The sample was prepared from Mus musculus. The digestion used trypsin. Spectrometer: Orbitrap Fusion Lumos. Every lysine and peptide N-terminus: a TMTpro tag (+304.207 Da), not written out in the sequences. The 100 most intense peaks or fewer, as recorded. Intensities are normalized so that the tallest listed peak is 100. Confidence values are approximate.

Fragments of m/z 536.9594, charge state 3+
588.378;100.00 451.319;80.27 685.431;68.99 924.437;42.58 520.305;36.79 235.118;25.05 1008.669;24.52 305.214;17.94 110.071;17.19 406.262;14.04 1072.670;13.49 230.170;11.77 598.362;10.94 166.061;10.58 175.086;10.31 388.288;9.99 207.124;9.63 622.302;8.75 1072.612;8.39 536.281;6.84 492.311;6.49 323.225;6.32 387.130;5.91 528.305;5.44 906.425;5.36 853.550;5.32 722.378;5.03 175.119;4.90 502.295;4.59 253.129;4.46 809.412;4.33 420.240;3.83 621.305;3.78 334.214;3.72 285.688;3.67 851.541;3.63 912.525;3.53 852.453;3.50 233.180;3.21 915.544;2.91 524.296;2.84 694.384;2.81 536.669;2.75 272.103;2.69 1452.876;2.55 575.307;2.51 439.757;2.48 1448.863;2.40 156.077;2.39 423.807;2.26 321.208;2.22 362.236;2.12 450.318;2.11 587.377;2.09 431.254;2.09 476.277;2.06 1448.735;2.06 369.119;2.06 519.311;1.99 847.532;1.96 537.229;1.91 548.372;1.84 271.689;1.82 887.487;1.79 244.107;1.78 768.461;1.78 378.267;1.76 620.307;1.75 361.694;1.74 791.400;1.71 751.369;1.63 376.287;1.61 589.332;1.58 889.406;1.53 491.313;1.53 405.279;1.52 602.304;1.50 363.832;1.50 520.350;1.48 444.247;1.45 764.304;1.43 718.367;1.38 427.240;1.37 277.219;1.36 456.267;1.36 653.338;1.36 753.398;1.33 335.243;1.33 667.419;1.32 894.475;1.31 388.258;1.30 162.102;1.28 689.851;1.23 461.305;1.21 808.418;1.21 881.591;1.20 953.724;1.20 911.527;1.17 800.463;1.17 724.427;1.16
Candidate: TNW(ox)SDPHK [0.90]
Elemental formula: C59[13C]14H111N15[15N]4O21; Intensity explained: 62%; Backbone bonds with an ion: 7 of 7; Protein: L-xylulose reductase (Dcxr, Q91X52); Observed mass: 1607.856 Da; Order not fixed by the main ion series: none
Peak annotations: 110.071 [H immonium], 207.124 [int PH-CO], 235.118 [int PH], 305.214 [tag ion], 378.267 [a1], 406.262 [b1], 444.247 [y5 2+], 451.319 [y1], 492.311 [a2], 502.295 [b2-H2O], 520.305 [b2], 588.378 [y2], 602.304 [y7 2+], 667.419 [y3-H2O], 685.431 [y3], 694.384 [a3], 722.378 [b3], 791.400 [b4-H2O], 800.463 [y4], 809.412 [b4], 887.487 [y5], 906.425 [b5-H2O], 924.437 [b5]